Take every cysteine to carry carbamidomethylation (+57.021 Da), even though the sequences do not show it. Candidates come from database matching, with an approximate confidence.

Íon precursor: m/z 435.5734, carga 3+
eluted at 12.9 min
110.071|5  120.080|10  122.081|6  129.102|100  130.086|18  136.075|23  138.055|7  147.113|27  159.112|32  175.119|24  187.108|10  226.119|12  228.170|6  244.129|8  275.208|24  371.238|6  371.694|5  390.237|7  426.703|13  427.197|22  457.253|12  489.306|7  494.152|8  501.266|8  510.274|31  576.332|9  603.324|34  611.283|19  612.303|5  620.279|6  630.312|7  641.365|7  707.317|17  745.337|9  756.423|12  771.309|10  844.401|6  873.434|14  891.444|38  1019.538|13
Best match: VSVKGEESVDKK - almost certain, 99%
PTMs: none; Molecular formula: C55H97N15O21; Monoisotopic mass: 1303.6983 Da; Mass error: +0.0 ppm; Explained intensity: 60%; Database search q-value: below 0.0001; Source protein: Uncharacterized protein (KIW84_074098, A0A9D4VSV0); Precursor neutral mass: 1303.698 Da
Matched peaks: y1-H2O (129.102) | y1-NH3 (130.086) | y1 (147.113) | a2 (159.112) | b2 (187.108) | int VK (228.170) | int DK (244.129) | y2 (275.208) | y3 (390.237) | y4 (489.306) | y9-H2O 2+ (501.266) | y9 2+ (510.274) | y5 (576.332) | y11 2+ (603.324) | y8-H2O (873.434) | y8 (891.444) | y9 (1019.538)

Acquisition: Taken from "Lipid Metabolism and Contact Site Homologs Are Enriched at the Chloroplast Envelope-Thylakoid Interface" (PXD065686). Sample origin: Lathyrus oleraceus. Experimental condition: material: chloroplast membrane fraction; extract: sucrose gradient membrane fraction, in-gel tryptic digest. Proteins were digested with trypsin. MS instrument: Orbitrap Eclipse.